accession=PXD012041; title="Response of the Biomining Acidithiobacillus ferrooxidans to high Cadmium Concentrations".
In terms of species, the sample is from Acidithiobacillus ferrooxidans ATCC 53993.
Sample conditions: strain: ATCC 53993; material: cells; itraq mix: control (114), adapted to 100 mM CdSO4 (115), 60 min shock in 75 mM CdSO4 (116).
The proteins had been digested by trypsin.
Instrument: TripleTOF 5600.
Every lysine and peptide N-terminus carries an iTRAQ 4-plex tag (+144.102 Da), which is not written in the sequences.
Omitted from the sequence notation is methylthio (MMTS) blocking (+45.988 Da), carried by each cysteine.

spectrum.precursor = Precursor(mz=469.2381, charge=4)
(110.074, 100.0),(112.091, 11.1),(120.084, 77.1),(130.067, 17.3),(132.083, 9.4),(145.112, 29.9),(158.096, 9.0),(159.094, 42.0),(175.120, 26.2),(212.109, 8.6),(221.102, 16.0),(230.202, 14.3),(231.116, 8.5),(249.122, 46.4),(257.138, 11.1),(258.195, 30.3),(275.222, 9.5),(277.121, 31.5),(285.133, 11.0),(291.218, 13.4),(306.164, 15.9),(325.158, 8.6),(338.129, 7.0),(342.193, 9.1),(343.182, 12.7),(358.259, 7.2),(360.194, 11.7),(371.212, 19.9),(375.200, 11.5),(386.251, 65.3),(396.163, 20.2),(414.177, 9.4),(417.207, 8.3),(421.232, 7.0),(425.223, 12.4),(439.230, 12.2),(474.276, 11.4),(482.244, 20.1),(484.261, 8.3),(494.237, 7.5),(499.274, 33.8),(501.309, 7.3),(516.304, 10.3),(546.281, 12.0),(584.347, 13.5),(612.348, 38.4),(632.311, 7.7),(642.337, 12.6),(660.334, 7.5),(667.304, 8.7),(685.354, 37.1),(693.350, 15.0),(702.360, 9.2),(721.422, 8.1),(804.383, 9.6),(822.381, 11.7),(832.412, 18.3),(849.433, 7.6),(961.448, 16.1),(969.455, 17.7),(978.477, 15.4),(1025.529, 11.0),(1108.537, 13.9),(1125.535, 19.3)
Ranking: {"LQPEHFEFWQGRR": "99%"}
PTMs: only the fixed ones | Calculated mass: 1872.9505 Da | Protein match: Pyridoxine/pyridoxamine 5'-phosphate oxidase (pdxH, A0A2W1KSV9) | Protein's organism: Acidithiobacillus ferrooxidans
Fragment ions:
ion	m/z
y1	175.120
y4	516.304
y6	849.433
y6^2	425.223
y7	978.477
b1	258.195
b2	386.251
b4	612.348
b5^2	375.200
b7	1025.529
y3-17	371.212
y4-17	499.274
y5-17	685.354
y5-17^2	343.182
y6-17	832.412
y7-17	961.448
y8-17	1108.537
a1	230.202
a2	358.259
int. EHF	414.177
imm(W)	159.094